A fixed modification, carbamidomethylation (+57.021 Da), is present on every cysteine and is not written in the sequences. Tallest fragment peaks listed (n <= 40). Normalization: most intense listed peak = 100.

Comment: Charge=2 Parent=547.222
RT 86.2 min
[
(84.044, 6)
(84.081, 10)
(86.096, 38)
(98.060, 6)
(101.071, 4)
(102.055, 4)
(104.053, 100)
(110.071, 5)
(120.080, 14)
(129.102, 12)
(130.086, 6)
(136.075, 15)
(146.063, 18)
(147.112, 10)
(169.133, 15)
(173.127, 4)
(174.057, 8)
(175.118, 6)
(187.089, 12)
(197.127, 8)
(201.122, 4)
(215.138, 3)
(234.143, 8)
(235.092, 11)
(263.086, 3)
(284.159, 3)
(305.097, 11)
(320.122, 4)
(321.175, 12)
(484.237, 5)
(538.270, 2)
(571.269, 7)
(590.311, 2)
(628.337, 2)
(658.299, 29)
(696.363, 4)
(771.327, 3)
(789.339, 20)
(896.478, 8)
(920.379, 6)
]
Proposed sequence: [Acetyl]-MMMSSYSSK
Conf.: 0.99
Chemical formula: C44H72N10O16S3 | Calculated monoisotopic mass: 1092.4290 Da | Cleavages seen: 8 of 8 | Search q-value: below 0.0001 | Protein: Keratin, type I cytoskeletal 13-like (LOC115575999, A0A671WEC4) | Organism: Sparus aurata | Measured neutral mass: 1092.429 Da | Residues the ladder does not order: none
Fragment annotation:
[
(84.044, 6) n/a
(84.081, 10) imm K-17
(86.096, 38) n/a
(98.060, 6) n/a
(101.071, 4) n/a
(102.055, 4) n/a
(104.053, 100) imm M
(110.071, 5) n/a
(120.080, 14) n/a
(129.102, 12) y1-18
(130.086, 6) y1-17
(136.075, 15) imm Y
(146.063, 18) a1
(147.112, 10) y1
(169.133, 15) n/a
(173.127, 4) n/a
(174.057, 8) b1
(175.118, 6) n/a
(187.089, 12) n/a
(197.127, 8) n/a
(201.122, 4) n/a
(215.138, 3) n/a
(234.143, 8) y2
(235.092, 11) internal MM-28
(263.086, 3) internal MM
(284.159, 3) n/a
(305.097, 11) b2
(320.122, 4) n/a
(321.175, 12) y3
(484.237, 5) y4
(538.270, 2) n/a
(571.269, 7) y5
(590.311, 2) n/a
(628.337, 2) n/a
(658.299, 29) y6
(696.363, 4) n/a
(771.327, 3) y7-18
(789.339, 20) y7
(896.478, 8) n/a
(920.379, 6) y8
]

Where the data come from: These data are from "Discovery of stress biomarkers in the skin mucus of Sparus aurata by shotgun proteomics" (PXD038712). Sample: Sparus aurata. The sample: material: skin mucus; treatment: hypoxia. Cleavage enzyme: trypsin. Instrument | Q Exactive.